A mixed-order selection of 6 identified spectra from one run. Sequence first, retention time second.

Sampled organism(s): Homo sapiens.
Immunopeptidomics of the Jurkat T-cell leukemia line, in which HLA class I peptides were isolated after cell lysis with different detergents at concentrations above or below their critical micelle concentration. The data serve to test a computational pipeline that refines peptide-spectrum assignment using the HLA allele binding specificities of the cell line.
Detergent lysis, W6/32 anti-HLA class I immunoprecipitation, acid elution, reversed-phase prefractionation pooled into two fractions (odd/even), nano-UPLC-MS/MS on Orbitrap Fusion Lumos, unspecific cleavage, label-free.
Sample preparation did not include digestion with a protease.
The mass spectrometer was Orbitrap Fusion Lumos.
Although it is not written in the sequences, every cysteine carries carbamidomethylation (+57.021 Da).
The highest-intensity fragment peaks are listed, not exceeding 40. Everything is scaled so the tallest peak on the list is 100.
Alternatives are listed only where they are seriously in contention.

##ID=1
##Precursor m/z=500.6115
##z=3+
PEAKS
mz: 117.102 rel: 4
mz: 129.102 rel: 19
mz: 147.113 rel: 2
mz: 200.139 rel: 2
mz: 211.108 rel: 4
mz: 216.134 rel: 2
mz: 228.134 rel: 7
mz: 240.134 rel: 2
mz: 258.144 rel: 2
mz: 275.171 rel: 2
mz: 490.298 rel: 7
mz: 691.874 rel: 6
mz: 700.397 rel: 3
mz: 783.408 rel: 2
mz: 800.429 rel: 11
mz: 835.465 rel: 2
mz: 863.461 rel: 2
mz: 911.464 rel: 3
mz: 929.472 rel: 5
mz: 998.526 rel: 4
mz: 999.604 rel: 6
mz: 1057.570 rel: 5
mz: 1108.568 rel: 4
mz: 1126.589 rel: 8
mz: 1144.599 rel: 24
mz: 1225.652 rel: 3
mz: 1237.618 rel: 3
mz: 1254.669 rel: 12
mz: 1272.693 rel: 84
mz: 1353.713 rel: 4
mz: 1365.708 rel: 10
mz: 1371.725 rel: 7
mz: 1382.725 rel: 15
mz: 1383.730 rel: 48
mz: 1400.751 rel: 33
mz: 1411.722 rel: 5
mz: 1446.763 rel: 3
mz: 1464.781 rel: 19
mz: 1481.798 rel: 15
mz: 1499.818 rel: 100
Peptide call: VQKSKEYFSKQK
Match probability: 99%
Peak identities: 129.102 -> y1-H2O+, 147.113 -> y1+, 200.139 -> a2+, 211.108 -> b2-NH3+, 216.134 -> int KS, 228.134 -> b2+, 258.144 -> y2-NH3+, 275.171 -> y2+, 490.298 -> y4+, 691.874 -> y11-H2O++, 700.397 -> b6+, 783.408 -> y6-NH3+, 800.429 -> y6+, 835.465 -> a7+, 863.461 -> b7+, 911.464 -> y7-H2O+, 929.472 -> y7+, 1057.570 -> y8+, 1126.589 -> y9-H2O+, 1144.599 -> y9+, 1225.652 -> b10+, 1272.693 -> y10+, 1353.713 -> b11+, 1383.730 -> y11-NH3+, 1400.751 -> y11+, 1499.818 -> p+
RT: 22.3 min

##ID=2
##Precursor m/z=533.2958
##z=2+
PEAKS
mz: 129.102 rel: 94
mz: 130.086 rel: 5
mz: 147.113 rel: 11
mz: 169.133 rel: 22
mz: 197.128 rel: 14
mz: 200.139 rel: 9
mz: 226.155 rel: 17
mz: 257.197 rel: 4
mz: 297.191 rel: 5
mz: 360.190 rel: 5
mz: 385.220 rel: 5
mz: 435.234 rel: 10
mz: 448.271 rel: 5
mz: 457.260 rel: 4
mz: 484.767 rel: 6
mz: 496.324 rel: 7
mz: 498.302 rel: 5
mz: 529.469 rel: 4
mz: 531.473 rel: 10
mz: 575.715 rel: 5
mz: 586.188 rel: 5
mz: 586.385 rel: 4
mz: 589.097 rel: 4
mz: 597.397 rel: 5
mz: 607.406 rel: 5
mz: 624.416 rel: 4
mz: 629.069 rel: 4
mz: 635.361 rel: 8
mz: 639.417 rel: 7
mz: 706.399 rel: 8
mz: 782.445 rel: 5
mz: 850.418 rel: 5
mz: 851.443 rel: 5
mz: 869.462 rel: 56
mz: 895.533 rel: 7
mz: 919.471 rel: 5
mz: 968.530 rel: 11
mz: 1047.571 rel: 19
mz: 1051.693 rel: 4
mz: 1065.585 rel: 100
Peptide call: PVYAHITHK
Match probability: 99%
Peak identities: 129.102 -> y1-H2O+, 130.086 -> y1-NH3+, 147.113 -> y1+, 169.133 -> a2+, 197.128 -> b2+, 360.190 -> b3+, 385.220 -> y3+, 435.234 -> y7++, 484.767 -> y8++, 498.302 -> y4+, 635.361 -> y5+, 706.399 -> y6+, 851.443 -> y7-H2O+, 869.462 -> y7+, 919.471 -> b8+, 968.530 -> y8+, 1065.585 -> p+
RT: 26.5 min

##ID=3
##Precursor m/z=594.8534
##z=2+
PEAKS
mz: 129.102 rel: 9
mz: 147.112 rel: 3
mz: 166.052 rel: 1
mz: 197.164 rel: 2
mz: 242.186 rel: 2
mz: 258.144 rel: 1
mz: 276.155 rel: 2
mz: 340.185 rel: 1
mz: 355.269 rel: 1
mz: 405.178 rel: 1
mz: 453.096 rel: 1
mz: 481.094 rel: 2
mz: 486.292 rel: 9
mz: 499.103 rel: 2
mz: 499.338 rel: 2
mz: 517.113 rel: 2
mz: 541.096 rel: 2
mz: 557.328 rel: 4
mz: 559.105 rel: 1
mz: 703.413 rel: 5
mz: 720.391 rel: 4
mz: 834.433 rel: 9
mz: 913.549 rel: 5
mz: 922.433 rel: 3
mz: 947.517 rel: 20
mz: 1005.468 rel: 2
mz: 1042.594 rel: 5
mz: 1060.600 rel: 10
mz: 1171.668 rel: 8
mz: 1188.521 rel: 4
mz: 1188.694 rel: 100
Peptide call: KLLNYAPLEK
Match probability: 99%
Peak identities: 129.102 -> y1-H2O+, 147.112 -> y1+, 242.186 -> b2+, 258.144 -> y2-H2O+, 276.155 -> y2+, 340.185 -> int PLE, 355.269 -> b3+, 486.292 -> y4+, 557.328 -> y5+, 703.413 -> b6+, 720.391 -> y6+, 834.433 -> y7+, 913.549 -> b8+, 947.517 -> y8+, 1042.594 -> b9+, 1060.600 -> y9+, 1188.694 -> p+
RT: 48.3 min

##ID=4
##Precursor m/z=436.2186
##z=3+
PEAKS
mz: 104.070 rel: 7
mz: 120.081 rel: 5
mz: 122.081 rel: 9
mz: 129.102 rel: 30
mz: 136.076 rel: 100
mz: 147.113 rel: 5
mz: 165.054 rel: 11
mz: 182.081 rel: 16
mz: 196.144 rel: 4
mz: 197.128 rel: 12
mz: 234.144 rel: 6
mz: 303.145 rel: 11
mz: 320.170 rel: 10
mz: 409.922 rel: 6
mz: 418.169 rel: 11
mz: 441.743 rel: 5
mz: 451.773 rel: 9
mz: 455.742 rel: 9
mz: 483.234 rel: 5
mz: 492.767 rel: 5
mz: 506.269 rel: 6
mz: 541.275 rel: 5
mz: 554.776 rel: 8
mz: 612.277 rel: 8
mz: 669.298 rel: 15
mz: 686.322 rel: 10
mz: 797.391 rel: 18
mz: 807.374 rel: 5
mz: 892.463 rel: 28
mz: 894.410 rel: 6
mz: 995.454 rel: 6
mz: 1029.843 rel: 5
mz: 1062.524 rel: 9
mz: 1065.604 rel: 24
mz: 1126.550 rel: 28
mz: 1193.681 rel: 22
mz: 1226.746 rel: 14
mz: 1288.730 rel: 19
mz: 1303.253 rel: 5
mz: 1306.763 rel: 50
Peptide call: YRYEGKITNY
Match probability: 99%
Peak identities: 136.076 -> imm(Y), 182.081 -> y1+, 303.145 -> b2-NH3+, 320.170 -> b2+, 455.742 -> b7++, 483.234 -> b3+, 506.269 -> b8++, 554.776 -> b9-NH3++, 612.277 -> b4+, 669.298 -> b5+, 797.391 -> b6+, 892.463 -> b7-H2O+, 1126.550 -> y9-NH3+
RT: 40.7 min

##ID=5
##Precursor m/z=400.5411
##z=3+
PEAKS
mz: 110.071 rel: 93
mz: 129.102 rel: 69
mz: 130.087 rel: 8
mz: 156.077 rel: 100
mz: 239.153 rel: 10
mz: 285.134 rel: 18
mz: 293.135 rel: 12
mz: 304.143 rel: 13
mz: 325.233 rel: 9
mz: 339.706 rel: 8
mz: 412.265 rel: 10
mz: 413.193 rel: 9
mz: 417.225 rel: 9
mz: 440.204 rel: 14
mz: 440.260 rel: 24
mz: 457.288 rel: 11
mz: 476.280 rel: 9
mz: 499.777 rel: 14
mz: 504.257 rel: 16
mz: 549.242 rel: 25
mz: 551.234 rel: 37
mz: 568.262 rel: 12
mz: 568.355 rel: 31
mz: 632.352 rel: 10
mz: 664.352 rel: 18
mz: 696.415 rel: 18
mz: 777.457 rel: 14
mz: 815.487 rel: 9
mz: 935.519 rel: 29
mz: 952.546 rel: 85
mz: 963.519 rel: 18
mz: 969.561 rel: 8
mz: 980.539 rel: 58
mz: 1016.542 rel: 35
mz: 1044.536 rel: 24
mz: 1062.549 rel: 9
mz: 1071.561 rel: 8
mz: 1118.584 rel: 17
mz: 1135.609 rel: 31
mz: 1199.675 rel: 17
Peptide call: RM[Oxidation]ISKQFHH
Match probability: 99%
Peak identities: 110.071 -> imm(H), 156.077 -> y1+, 293.135 -> y2+, 304.143 -> b2+, 413.193 -> int QFH, 417.225 -> b3+, 440.204 -> y3+, 440.260 -> b4-CH4SO+, 504.257 -> b4+, 551.234 -> y4-NH3+, 568.262 -> y4+, 568.355 -> b5-CH4SO+, 632.352 -> b5+, 696.415 -> b6-CH4SO+, 980.539 -> b8-CH4SO+, 1016.542 -> a8+, 1044.536 -> b8+
RT: 22.2 min

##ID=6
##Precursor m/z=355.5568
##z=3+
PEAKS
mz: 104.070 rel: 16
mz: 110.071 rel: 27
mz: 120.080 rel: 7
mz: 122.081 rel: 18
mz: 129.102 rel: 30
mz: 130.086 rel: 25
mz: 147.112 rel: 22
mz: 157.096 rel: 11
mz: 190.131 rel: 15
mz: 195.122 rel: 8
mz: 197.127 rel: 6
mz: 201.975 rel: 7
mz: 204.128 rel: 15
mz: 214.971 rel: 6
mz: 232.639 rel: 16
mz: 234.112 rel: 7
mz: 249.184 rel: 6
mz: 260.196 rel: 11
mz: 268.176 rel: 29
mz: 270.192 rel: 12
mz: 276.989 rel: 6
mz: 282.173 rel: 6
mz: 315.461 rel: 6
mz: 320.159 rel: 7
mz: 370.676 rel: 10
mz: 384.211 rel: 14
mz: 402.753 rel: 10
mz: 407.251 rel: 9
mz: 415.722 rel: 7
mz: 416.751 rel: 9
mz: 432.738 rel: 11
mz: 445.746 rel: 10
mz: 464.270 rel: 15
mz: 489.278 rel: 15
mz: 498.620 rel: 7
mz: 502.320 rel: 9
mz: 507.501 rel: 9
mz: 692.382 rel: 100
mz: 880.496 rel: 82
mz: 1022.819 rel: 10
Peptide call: RLHGVELLK
Match probability: 99%
Peak identities: 110.071 -> imm(H), 129.102 -> y1-H2O+, 130.086 -> y1-NH3+, 147.112 -> y1+, 157.096 -> int GV, 195.122 -> b3-H2O++, 204.128 -> b3++, 232.639 -> b4++, 260.196 -> y2+, 270.192 -> b2+, 282.173 -> b5++, 407.251 -> b3+, 464.270 -> b4+, 502.320 -> y4+, 692.382 -> b6+
RT: 36.4 min